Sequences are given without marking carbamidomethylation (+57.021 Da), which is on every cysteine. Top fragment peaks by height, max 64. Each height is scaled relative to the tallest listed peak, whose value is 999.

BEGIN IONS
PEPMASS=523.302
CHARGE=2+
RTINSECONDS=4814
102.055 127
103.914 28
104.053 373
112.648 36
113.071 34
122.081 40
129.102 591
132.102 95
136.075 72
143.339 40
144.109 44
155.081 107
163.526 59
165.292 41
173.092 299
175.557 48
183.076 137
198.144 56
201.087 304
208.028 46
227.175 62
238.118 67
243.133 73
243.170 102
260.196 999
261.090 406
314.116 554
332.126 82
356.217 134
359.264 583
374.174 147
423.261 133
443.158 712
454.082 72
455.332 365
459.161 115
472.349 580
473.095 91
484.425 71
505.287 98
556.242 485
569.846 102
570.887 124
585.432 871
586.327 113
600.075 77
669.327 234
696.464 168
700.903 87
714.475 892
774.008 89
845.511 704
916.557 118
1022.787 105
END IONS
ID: EAMELIVKL
Certainty: 99%
Competing matches: nothing close
Chemical formula: C47H84N10O14S
Monoisotopic mass: 1044.5889 Da
Protein match: Serine/threonine-protein kinase RIO2 (RIOK2, Q9BVS4)
Observed mass: 1044.589 Da
Stretches of unproven order: none
Peak identities:
a1	102.055
Imm-M	104.053
y1	132.102
a2	173.092
b2-H2O	183.076
b2	201.087
internal LI	227.175
internal EL	243.133
y2-NH3	243.170
y2	260.196
internal ME	261.090
b3-H2O	314.116
b3	332.126
internal ELI	356.217
y3	359.264
internal MEL	374.174
y7^2+	423.261
b4-H2O	443.158
y4	472.349
b5-H2O	556.242
y5	585.432
b6-H2O	669.327
y6-H2O	696.464
y6	714.475
y7	845.511
y8	916.557

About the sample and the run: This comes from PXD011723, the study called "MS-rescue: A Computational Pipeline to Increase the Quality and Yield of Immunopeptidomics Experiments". The biological source of the sample is Homo sapiens. Immunopeptidomics of the Jurkat T-cell leukemia line, in which HLA class I peptides were isolated after cell lysis with different detergents at concentrations above or below their critical micelle concentration. The data serve to test a computational pipeline that refines peptide-spectrum assignment using the HLA allele binding specificities of the cell line. Enzyme field: none; sample not digested. Data acquired on Orbitrap Fusion Lumos.